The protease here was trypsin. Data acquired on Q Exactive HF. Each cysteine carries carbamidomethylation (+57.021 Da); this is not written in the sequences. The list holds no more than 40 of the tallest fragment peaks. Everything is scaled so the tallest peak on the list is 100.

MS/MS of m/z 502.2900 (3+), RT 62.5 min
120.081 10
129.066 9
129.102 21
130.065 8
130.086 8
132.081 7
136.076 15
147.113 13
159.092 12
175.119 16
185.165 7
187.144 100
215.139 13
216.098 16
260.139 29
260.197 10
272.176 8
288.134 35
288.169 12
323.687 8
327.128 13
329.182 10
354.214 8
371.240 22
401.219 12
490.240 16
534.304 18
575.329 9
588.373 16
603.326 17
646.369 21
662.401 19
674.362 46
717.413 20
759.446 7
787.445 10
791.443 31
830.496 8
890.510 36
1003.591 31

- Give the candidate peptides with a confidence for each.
  TLTWLVEKYPVR 99%

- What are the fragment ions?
  187.144 [a2+], 890.510 [y7+], 288.134 [TW internal], 1003.591 [y8+], 791.443 [y6+], 260.139 [TW-CO internal], 371.240 [y3+], 662.401 [y5+], 534.304 [y4+], 175.119 [y1+], 136.076 [Y immonium], 215.139 [b2+], 159.092 [W immonium], 401.219 [LTW internal], 354.214 [y3-NH3+]
Likely interfering peptide: AFRDLALESQILK, charge 3, m/z 501.96; its peaks: 147.113 [y1+], 260.197 [y2+], 490.240 [b4+], 588.373 [y5+], 603.326 [b5+], 674.362 [b6+], 717.413 [y6+], 787.445 [b7+], 830.496 [y7+]